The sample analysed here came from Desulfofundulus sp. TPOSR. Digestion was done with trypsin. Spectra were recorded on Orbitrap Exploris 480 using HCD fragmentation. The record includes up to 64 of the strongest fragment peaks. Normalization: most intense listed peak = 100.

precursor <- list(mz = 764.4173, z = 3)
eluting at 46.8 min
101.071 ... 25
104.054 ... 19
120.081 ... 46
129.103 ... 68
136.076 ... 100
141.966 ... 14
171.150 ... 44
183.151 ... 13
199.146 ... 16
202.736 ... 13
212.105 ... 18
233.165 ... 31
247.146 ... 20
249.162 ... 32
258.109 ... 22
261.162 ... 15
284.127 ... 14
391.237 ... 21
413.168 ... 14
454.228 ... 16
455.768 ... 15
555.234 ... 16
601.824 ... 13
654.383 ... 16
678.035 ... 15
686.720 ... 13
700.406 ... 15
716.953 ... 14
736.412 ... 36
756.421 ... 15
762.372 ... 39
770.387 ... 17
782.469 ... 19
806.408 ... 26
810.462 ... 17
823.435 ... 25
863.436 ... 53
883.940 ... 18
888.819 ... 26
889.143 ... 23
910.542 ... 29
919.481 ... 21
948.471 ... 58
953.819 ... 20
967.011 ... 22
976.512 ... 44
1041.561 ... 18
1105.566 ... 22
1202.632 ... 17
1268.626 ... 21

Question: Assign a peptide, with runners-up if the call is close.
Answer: LGQELIKQIYELTNQEPFK, 99%

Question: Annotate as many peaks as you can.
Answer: 101.07 -> imm. Q, 120.08 -> imm. F, 129.10 -> y1-H2O, 136.08 -> imm. Y, 391.24 -> y3, 455.77 -> b8^2, 654.38 -> b6, 756.42 -> b13-H2O^2, 762.37 -> y6, 782.47 -> b7, 863.44 -> y7, 910.54 -> b8, 976.51 -> y8, 1105.57 -> y9, 1268.63 -> y10

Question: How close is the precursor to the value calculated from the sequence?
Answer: The theoretical value, m/z 764.4142, yields a relative error of +4.0 ppm.